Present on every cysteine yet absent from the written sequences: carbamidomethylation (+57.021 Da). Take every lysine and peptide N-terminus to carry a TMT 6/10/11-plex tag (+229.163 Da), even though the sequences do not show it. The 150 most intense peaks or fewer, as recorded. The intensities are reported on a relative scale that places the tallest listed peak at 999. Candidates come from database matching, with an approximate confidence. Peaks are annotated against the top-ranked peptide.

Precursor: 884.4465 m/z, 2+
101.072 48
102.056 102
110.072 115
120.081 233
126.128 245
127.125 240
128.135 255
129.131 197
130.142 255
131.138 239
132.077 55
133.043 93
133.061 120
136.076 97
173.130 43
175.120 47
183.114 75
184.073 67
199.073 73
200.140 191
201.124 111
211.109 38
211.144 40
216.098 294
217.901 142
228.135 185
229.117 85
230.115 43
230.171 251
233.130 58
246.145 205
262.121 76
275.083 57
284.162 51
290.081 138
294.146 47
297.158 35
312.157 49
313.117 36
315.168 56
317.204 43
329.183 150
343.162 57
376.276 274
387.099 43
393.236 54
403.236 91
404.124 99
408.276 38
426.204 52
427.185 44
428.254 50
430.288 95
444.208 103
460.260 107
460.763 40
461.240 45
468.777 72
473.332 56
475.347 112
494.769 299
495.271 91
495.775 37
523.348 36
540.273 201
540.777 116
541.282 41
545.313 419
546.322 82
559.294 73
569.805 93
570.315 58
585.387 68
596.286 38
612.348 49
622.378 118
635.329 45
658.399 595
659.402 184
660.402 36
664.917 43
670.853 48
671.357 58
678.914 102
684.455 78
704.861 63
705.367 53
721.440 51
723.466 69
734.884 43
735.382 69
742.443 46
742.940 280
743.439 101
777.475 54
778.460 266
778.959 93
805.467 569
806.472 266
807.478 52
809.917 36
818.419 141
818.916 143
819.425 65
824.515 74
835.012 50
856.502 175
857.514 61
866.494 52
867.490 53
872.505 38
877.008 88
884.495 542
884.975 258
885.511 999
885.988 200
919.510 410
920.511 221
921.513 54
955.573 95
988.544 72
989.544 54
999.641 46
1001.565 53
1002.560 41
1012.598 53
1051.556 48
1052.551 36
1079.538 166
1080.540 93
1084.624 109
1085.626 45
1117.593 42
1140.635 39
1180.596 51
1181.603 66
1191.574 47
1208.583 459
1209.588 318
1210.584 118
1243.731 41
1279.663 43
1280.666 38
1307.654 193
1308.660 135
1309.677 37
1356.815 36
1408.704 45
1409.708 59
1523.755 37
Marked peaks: y1 at 133.061; y2 at 246.145; y4 at 461.240; b1 at 317.204; b2 at 430.288; b3 at 545.313; b4 at 658.399; b5 at 805.467; b6 at 919.510; b7 at 1079.538; b8 at 1208.583; b9 at 1307.654; b10 at 1408.704; y2-18 at 228.135; y2-17 at 229.117; y3-17 at 343.162; y4-17 at 444.208; a5 at 777.475; a8 at 1180.596; a9 at 1279.663; internal VTN-18 at 297.158; internal VTN at 315.168; internal TNL at 329.183; internal NCE at 404.124; internal VTNL at 428.254; immonium E at 102.056; immonium F at 120.081; immonium C(cam) at 133.043; intact tag at 230.171; reporter at 126.128; reporter at 127.125; reporter at 128.135; reporter at 129.131; reporter at 130.142; reporter at 131.138; b3 isotope at 546.322; b4 isotope at 659.402; b4 2nd isotope at 660.402; b5 isotope at 806.472; b5 2nd isotope at 807.478; b6 isotope at 920.511; b6 2nd isotope at 921.513; b7 isotope at 1080.540; a8 isotope at 1181.603; b8 isotope at 1209.588; b8 2nd isotope at 1210.584; a9 isotope at 1280.666; b9 isotope at 1308.660; b10 isotope at 1409.708
First choice: SLDLFNCEVTNLN - 99%
PTMs: only the fixed ones | Chemical formula: C73[13C]4H123N18[15N]O26S | Monoisotopic mass: 1766.8712 Da | Precursor error: +4.1 ppm | Share of listed intensity explained: 46% | Bond coverage: 12 of 12 | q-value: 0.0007 | Observed mass: 1766.878 Da | Residues the ladder does not order: none

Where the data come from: Species of origin: Rattus norvegicus. The protease here was trypsin. The spectra come from Q Exactive HF, and fragmentation was by HCD.